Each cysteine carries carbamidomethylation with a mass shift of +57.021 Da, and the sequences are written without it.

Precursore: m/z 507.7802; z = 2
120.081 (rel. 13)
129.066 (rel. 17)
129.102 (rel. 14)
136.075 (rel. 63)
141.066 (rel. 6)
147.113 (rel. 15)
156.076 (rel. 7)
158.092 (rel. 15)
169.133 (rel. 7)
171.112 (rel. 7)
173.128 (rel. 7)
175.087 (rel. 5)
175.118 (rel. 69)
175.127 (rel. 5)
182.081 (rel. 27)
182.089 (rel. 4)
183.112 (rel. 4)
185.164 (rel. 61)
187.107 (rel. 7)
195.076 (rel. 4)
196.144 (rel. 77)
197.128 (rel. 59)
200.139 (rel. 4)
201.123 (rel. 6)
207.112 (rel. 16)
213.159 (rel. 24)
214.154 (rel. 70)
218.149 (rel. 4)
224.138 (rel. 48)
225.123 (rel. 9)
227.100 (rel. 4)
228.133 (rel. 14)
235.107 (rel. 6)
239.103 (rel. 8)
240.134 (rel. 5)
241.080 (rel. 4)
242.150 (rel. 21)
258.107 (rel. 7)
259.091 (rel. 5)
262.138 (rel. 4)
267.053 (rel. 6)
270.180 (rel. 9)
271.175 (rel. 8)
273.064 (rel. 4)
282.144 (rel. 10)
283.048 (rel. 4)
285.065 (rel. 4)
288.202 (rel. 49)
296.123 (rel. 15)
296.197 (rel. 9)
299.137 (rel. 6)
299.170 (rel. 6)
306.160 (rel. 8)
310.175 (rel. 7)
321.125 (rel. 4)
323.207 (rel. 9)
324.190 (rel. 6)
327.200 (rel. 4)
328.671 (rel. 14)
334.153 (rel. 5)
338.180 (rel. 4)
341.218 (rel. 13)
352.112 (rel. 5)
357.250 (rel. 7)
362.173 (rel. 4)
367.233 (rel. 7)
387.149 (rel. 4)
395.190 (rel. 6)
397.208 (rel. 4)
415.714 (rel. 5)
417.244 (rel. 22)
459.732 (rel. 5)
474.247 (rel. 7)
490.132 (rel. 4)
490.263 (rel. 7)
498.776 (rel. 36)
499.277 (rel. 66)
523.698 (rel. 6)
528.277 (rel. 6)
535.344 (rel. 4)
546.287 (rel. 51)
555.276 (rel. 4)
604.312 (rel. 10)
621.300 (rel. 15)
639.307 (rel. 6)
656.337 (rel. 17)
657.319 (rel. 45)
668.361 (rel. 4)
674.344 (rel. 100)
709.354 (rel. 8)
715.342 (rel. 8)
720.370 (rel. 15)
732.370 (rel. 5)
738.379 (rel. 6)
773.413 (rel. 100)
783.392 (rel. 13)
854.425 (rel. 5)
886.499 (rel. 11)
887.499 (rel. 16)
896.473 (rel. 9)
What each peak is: 175.118 [y1 +R]; 288.202 [y2 +L]; 417.244 [y3 +E]; 546.287 [y4 +E]; 674.344 [y5 +Q]; 773.413 [y6 +V]; 886.499 [y7 +L]; 242.150 [b2 +QL]; 341.218 [b3 +V]; 158.092 [y1-NH3]; 271.175 [y2-NH3]; 528.277 [y4-H2O]; 656.337 [y5-H2O]; 657.319 [y5-NH3]; 328.671 [y5-H2O++]; 224.138 [b2-H2O]; 225.123 [b2-NH3]; 323.207 [b3-H2O]; 324.190 [b3-NH3]; 709.354 [b6-H2O]; 214.154 [a2]; 498.776 [precursor-H2O++]; 185.164 [int(LV-CO)]; 200.139 [int(VQ-CO)]; 213.159 [int(LV)]; 228.133 [int(VQ)]; 241.080 [int(EE-H2O)]; 258.107 [int(QE)]; 259.091 [int(EE)]; 387.149 [int(QEE)]
Putative IDs:
1. QLVQEELR - 99%
Mods: none
Calculated monoisotopic mass: 1013.5506 Da
Precursor error: -4.6 ppm
Backbone bonds with an ion: 7 of 7
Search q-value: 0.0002
Species: Homo sapiens
Precursor neutral mass: 1013.546 Da
Order not fixed by the main ion series: none

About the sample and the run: Derived from Homo sapiens. Recorded for this sample: strain: hTERT ipn02.3 2lambda Schwann cell line; material: cultured Schwann cells; genotype: NF2 knockout; clone: NF2 knockout clone 3; medium: DMEM with 10% fetal bovine serum; extract: multiplexed kinase inhibitor bead (MIB) enrichment. Digestion of the proteins employed trypsin. Instrument: Q Exactive HF (fragmentation by HCD).